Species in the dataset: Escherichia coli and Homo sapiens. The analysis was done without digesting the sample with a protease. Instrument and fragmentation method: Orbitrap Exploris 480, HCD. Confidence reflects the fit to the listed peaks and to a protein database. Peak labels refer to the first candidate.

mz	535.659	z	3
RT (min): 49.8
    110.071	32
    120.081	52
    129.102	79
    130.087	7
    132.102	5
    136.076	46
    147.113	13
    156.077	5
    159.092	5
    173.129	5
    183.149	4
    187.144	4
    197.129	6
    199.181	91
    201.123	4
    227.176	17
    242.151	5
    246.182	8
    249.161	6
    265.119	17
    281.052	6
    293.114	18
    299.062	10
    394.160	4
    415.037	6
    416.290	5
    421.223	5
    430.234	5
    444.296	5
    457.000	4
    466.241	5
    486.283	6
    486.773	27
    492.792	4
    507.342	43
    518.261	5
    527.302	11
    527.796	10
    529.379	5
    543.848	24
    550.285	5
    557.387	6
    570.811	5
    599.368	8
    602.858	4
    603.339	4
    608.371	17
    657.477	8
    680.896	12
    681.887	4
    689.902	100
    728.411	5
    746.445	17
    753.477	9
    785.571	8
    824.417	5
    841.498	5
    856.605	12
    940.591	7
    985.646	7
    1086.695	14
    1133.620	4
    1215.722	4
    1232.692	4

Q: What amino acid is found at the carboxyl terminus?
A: K, lysine.

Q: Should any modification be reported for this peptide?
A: Nope.

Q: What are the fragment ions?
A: 129.102 (y1-H2O), 130.087 (y1-NH3), 136.076 (imm Y), 147.113 (y1), 199.181 (a2), 227.176 (b2), 246.182 (y2), 265.119 (YE-CO internal), 293.114 (YE internal), 394.160 (YET internal), 416.290 (y4), 430.234 (TEAK internal), 466.241 (b8-NH3^2+), 529.379 (y5), 543.848 (y10^2+), 599.368 (y11-H2O^2+), 608.371 (y11^2+), 657.477 (y6), 680.896 (y12-H2O^2+), 689.902 (y12^2+), 746.445 (y13^2+), 785.571 (y7), 856.605 (y8), 985.646 (y9), 1086.695 (y10), 1215.722 (y11)

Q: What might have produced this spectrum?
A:
  LIYETEAKKIGLVK (confidence 0.99)